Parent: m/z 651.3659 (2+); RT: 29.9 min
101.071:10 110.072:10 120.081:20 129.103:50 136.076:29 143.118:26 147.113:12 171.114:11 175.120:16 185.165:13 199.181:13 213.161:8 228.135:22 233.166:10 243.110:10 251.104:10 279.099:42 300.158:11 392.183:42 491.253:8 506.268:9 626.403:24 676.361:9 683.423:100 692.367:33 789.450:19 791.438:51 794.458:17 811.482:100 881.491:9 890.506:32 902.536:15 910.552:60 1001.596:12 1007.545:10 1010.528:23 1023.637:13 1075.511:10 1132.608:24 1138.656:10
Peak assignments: 175.12 is y1 +R | 626.40 is y5 | 683.42 is y6 +G | 811.48 is y7 +Q | 910.55 is y8 +V | 1023.64 is y9 +I | 1138.66 is y10 +D | 279.10 is b2 +YD | 392.18 is b3 +I | 491.25 is b4 +V | 794.46 is y7-NH3 | 251.10 is a2 | 185.17 is internal IV-CO | 213.16 is internal IV | 101.07 is imm(Q) | 136.08 is imm(Y)
Top hit: YDIVQGPQLLR (0.99)
Elemental formula: C59H96N16O17 | Mass error: +2.5 ppm | Backbone bonds with an ion: 7 of 10 | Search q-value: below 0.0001 | Protein: Threonine--tRNA ligase (thrS, Q728R5) | Position in protein: 289-299 | Protein's organism: Nitratidesulfovibrio vulgaris | Residues whose order the peaks leave open: P7-L10
Probably mixed in: GLGGQVVSVDMLK (2+), giving 147.11 is y1 | 171.11 is b2 | 228.14 is b3 | 506.27 is y4 | 692.37 is y6 | 791.44 is y7 | 890.51 is y8 | 1132.61 is y11

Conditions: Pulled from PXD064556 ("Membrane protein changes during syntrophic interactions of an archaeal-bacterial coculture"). Species listed for the study: Nitratidesulfovibrio vulgaris str. Hildenborough and Methanococcus maripaludis S2. Experimental condition: material: whole cells; medium: CCMA medium, anaerobic, 37 °C; time: stationary phase. Proteolysis: trypsin. These are HCD spectra acquired on Orbitrap Exploris 480.